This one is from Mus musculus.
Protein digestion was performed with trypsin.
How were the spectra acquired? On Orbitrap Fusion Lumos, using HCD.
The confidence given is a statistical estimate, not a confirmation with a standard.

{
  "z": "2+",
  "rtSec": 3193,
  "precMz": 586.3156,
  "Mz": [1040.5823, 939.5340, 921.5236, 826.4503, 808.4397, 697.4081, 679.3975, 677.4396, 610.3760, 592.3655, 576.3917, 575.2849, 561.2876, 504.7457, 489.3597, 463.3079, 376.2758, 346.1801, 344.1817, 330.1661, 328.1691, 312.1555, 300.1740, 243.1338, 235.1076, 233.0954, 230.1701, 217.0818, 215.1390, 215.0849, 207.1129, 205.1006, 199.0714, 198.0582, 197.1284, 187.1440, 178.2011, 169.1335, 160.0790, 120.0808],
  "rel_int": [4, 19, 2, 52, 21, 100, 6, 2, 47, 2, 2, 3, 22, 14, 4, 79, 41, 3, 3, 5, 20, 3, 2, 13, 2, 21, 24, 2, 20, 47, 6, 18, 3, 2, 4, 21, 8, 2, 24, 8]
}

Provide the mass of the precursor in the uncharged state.
Mass (neutral) 1170.617 Da, computed as (m/z − 1.00728) × 2.

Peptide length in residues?
8 residues long.

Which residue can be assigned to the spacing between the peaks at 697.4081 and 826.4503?
The residue mass of glutamate (E) is 129.0426, which matches the gap of 129.0422.

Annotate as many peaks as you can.
F immonium 120.08
int. TL-CO 187.14
int. TL-H2O 197.13
int. ES-H2O 199.07
a2 205.10
int. SF-CO 207.11
b2-H2O 215.08
int. TL 215.14
int. ES 217.08
whole tag 230.17
b2 233.10
int. SF 235.11
int. LE 243.13
int. LES-H2O 312.16
b3-H2O 328.17
int. LES 330.17
int. TLE 344.18
b3 346.18
y1 376.28
y2 463.31
y3-H2O 592.37
y3 610.38
y4-H2O 679.40
y4 697.41
y5-H2O 808.44
y5 826.45
y6-H2O 921.52
y6 939.53
y7 1040.58

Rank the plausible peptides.
1) MTLESFSK(tmt) (prob. 0.99)

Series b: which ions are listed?
b2 and b3.